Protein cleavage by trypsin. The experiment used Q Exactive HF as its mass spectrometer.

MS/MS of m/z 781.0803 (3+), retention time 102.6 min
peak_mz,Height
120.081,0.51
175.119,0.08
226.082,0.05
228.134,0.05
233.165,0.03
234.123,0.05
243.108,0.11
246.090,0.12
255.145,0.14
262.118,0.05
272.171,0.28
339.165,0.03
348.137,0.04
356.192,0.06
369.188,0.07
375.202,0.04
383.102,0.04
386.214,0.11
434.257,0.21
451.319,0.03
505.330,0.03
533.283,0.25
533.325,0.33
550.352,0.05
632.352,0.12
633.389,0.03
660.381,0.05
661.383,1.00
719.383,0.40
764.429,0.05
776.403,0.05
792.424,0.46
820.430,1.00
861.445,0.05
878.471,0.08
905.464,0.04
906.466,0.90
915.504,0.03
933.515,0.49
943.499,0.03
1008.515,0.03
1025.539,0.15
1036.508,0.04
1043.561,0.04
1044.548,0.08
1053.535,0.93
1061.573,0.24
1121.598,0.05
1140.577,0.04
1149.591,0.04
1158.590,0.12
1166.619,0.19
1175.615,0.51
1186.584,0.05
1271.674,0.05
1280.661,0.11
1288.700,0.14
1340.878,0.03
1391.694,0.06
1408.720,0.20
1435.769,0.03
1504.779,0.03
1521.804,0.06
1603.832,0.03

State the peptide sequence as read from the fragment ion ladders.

The 3+ precursor ion, m/z 781.0803, has neutral mass 2340.219 Da.

y series, read from the C-terminus, beginning at water plus a proton (19.018):
y1 175.119: +156.101 = R
y2 272.171: +97.052 = P
y3 386.214: +114.043 = N
y4 533.283: +147.069 = F
y5 632.352: +99.069 = V
y6 719.383: +87.031 = S
y7 820.430: +101.047 = T
y8 933.515: +113.085 = L/I
y9 1061.573: +128.058 = Q
y10 1175.615: +114.042 = N
y11 1288.700: +113.085 = L/I
y12 1435.769: +147.069 = F
From the final y ion to the whole peptide (MH+): 905.46 = an unread stretch

Starting from a proton (1.007), the b series reads from the N-terminus:
b1 434.257: +433.250 = E with the terminal +304.21
b2 533.325: +99.068 = V
b3 661.383: +128.058 = Q
b4 792.424: +131.041 = M
b5 906.466: +114.042 = N
b6 1053.535: +147.069 = F
b7 1166.619: +113.084 = L/I
b8 1280.661: +114.042 = N
b9 1408.720: +128.059 = Q
b10 1521.804: +113.084 = L/I

The peptide that matches is [+304.2071]-EVQMNFLNQLTSVFNPR, with a calculated mass of 2340.222 Da. The ladders do not distinguish L from I.

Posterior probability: 0.99
Peak identities: 120.08 imm(F) | 175.12 y(1) | 228.13 internal VQ | 234.12 internal NF-CO | 243.11 internal NQ | 246.09 internal MN | 255.15 y(2)-NH3 | 262.12 internal NF | 272.17 y(2) | 356.19 internal LNQ | 369.19 y(3)-NH3 | 375.20 internal NFL | 386.21 y(3) | 434.26 b(1) | 505.33 a(2) | 533.28 y(4) | 533.33 b(2) | 632.35 y(5) | 633.39 a(3) | 661.38 b(3) | 719.38 y(6) | 764.43 a(4) | 792.42 b(4) | 820.43 y(7) | 878.47 a(5) | 906.47 b(5) | 915.50 y(8)-H2O | 933.52 y(8) | 1025.54 a(6) | 1036.51 b(6)-NH3 | 1043.56 y(9)-H2O | 1044.55 y(9)-NH3 | 1053.54 b(6) | 1061.57 y(9) | 1149.59 b(7)-NH3 | 1158.59 y(10)-NH3 | 1166.62 b(7) | 1175.62 y(10) | 1271.67 y(11)-NH3 | 1280.66 b(8) | 1288.70 y(11) | 1391.69 b(9)-NH3 | 1408.72 b(9) | 1435.77 y(12) | 1504.78 b(10)-NH3 | 1521.80 b(10)